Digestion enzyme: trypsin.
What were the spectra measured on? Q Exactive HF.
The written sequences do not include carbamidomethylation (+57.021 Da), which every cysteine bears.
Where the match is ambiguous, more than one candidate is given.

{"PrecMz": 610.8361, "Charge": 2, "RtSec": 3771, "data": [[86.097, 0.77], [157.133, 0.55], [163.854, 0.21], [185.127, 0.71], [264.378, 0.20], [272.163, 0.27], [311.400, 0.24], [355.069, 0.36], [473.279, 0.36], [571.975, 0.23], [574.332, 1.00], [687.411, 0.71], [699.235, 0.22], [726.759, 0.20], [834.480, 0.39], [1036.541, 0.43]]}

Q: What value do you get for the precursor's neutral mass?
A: 1219.658 Da, which is the difference m/z − 1.00728 multiplied by 2.

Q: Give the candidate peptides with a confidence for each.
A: LASDFLTGQLR
Match probability: 0.99

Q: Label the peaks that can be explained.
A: immonium L/I = 86.10 | a2 = 157.13 | b2 = 185.13 | b3 = 272.16 | y4 = 473.28 | y5 = 574.33 | y6 = 687.41 | y7 = 834.48 | y9 = 1036.54

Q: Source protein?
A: Flagellar hook-associated protein 1 (flgK, A0A6B1Y246, Pseudomonas aeruginosa), residues 66 to 76; number of other genes with the same peptide: 3.

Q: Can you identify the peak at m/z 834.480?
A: You are looking at y7 at m/z 834.480, which corresponds to the last 7 residues (FLTGQLR), charge 1+.

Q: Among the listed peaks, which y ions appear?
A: y4, y5, y6, y7 and y9.

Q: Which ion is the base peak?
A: m/z 574.332 is assigned as y5, that is, the last 5 residues (TGQLR), charge 1+.